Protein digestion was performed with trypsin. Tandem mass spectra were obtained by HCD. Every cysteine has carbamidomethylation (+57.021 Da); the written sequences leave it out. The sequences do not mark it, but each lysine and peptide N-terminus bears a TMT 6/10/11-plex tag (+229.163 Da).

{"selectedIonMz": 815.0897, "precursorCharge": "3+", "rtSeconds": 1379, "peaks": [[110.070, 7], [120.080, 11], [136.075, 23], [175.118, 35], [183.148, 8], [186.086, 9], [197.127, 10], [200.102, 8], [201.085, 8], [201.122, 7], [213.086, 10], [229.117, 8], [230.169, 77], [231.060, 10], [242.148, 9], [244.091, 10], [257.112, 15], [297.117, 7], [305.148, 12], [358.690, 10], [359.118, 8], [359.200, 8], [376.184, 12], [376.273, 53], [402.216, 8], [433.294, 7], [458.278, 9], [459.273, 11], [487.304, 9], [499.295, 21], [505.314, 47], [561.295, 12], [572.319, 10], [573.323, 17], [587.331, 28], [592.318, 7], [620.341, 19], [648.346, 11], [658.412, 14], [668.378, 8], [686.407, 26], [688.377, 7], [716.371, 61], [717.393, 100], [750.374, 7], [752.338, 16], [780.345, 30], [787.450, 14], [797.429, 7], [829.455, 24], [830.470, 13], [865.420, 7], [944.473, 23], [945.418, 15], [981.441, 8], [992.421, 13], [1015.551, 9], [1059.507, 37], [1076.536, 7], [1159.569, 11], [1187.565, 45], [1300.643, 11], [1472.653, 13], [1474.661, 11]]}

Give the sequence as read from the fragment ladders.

For precursor m/z 815.0897 and charge 3+: neutral mass 2442.247 Da.

y series | from C-terminus | start H2O + H+ (19.018):
y1 376.273: +357.255 = K(+229.16)
y2 505.314: +129.041 = E
y3 620.341: +115.027 = D
y4 717.393: +97.052 = P
y5 830.470: +113.077 = L/I
y7 1015.551: +185.081 = a mass that would fit A + N, or G + Q
The gap from the last y ion to the whole peptide (MH+) is 1427.70, which corresponds to a gap of unknown composition

b series read N-terminus first; origin at a proton (1.007):
b 459.273: +458.266 = a mass that would fit Q + T, after taking off the terminal +229.16
b 587.331: +128.058 = Q
b 716.371: +129.040 = E
b 829.455: +113.084 = L/I
b 944.473: +115.018 = D
b 1059.507: +115.034 = D
b 1187.565: +128.058 = Q
b 1300.643: +113.078 = L/I

Between the cleavages of b 1300.643 and y 1015.551, by the precursor mass: 128.07 = Q

Result: [458.266]QELDDQLQ[185.081]LPDEK, incomplete where a mass is shown. Leu and Ile weigh the same, so both are written L.

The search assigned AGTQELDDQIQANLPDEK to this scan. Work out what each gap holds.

458.266: [TMT6plex]-AGT, 458.269 by calculation
185.081: AN, 185.080 by calculation
The whole peptide comes to 2442.264 Da, against 2442.247 measured.

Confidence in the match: almost certain
Annotation: 186.086 is internal-AN | 200.102 is internal-QA | 201.122 is internal-LD-CO | 213.086 is internal-PD | 229.117 is internal-LD | 230.169 is tag ion | 231.060 is internal-DD | 242.148 is internal-QI | 244.091 is internal-DQ | 359.118 is internal-DDQ | 359.200 is y4 2+ | 376.273 is y1 | 459.273 is b3 | 487.304 is y2-H2O | 505.314 is y2 | 587.331 is b4 | 620.341 is y3 | 688.377 is a5 | 716.371 is b5 | 717.393 is y4 | 829.455 is b6 | 830.470 is y5 | 944.473 is b7 | 1015.551 is y7 | 1059.507 is b8 | 1159.569 is a9 | 1187.565 is b9 | 1300.643 is b10